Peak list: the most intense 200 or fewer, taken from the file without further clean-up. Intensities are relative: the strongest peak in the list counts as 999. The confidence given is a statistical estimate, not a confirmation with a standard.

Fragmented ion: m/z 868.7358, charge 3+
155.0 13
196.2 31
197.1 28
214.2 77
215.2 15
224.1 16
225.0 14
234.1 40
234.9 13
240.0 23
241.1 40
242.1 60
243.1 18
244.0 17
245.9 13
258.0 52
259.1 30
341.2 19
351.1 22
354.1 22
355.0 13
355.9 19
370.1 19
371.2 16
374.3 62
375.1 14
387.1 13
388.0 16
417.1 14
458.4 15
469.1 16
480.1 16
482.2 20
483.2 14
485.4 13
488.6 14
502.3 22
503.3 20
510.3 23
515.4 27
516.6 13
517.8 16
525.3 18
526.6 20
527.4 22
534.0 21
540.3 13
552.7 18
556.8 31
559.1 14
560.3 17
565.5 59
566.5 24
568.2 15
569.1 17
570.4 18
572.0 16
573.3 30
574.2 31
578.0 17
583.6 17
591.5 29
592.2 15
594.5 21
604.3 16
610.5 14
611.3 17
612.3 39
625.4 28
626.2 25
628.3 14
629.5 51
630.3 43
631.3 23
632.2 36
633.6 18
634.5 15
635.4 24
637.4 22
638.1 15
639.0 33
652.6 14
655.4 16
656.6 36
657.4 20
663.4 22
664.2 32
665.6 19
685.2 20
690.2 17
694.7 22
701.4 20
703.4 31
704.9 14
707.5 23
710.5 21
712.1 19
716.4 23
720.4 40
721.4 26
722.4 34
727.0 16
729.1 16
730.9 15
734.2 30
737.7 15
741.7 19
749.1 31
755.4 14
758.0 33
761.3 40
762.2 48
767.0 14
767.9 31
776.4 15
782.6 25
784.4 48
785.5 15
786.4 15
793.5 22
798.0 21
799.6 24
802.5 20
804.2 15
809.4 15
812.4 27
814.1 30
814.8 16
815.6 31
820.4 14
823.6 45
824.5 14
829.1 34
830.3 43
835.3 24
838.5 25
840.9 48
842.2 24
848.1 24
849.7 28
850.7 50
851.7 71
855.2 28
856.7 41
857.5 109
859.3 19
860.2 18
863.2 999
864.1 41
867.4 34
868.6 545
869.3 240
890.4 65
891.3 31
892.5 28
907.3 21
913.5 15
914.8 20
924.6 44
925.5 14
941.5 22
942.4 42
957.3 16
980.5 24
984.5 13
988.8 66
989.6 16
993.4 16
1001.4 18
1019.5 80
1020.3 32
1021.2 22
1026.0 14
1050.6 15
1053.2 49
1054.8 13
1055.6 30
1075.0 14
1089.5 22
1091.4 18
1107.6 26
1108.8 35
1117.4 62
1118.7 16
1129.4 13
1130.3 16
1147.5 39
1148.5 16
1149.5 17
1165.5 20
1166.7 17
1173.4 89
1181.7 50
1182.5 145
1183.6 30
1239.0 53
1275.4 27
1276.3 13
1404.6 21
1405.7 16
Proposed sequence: QLEEEKN[Deamidated]SLQEQQEEEEEARK - high, 95%
Monoisotopic mass: 2603.1835 Da
Precursor error: +0.8 ppm
Cleavages seen: 7 of 20
From protein: Myosin-10 (MYH10, P35580)
Protein's organism: Homo sapiens
Neutral mass: 2603.186 Da
Assigned peaks:
  863.2 precursor-18^3+
  857.5 b14^2+ or y14-18^2+
  1173.4 y19-17^2+ or y19-18^2+
  1019.5 y8
  890.4 y7
  374.3 y3
  242.1 b2
  942.4 b8-17
  761.3 y6
  1147.5 y9
  1020.3 y8 isotope
  891.3 y7 isotope
  354.1 b3-17
  941.5 b8-18
  1404.6 y11
  1405.7 y11 isotope
  1148.5 y9 isotope

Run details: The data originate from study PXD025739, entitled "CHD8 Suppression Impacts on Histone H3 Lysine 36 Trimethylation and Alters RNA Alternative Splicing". The analysed material came from Homo sapiens. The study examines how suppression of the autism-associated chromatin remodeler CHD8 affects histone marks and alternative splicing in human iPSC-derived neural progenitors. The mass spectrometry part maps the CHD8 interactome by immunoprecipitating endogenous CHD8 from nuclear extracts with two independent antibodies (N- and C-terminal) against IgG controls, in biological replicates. The sample: strain: iPSC-derived neural progenitor line GM8330-8; material: nuclear fraction; treatment: CHD8 immunoprecipitation (antibody NB100-60417, N-terminal); extract: co-immunoprecipitate, in-gel trypsin digest. For digestion, trypsin was used. Acquired on Orbitrap Fusion with HCD. Fragment masses are of low resolution, good to about 0.5 m/z.